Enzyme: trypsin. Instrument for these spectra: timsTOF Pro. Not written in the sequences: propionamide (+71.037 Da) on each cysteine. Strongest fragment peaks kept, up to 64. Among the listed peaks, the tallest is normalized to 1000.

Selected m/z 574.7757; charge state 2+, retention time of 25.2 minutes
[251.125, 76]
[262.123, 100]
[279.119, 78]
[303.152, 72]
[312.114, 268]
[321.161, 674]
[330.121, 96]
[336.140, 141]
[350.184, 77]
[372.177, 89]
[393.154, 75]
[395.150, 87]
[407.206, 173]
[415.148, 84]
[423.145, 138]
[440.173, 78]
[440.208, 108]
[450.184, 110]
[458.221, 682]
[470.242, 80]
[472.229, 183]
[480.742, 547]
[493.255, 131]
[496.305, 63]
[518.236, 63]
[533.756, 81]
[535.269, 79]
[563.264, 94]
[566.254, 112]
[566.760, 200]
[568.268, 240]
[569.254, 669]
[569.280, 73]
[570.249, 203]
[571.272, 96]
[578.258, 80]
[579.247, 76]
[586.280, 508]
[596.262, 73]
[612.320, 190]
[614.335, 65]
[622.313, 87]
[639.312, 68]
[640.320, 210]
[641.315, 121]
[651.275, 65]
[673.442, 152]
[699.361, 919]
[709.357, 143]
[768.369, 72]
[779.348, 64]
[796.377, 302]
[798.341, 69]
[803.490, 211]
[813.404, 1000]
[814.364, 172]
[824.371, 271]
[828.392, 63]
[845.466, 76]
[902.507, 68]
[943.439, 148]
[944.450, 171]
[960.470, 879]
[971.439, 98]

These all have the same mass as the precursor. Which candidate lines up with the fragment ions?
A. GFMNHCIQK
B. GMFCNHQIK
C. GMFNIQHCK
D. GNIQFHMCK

C (GMFNIQHCK). Matches among the b and y ions: 7 for A, 5 for B, 13 for C and 2 for D.

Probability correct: 0.99
Ion assignments:
y2 321.161
y3 458.221
y4 586.280
y5 699.361
y5++ 350.184
y6 813.404
y6++ 407.206
y7 960.470
y7++ 480.742
b3 336.140
b4 450.184
b5 563.264
b7 828.392
y2-H2O 303.152
y3-H2O 440.208
y4-H2O 568.268
y4-NH3 569.254
y6-NH3 796.377
y7-NH3 943.439
y7-NH3++ 472.229
a5 535.269
precursor-NH3++ 566.254
internal MF 279.119
internal HC 312.114
internal QHC 440.173
internal NIQH 493.255
y7-NH3 isotope 944.450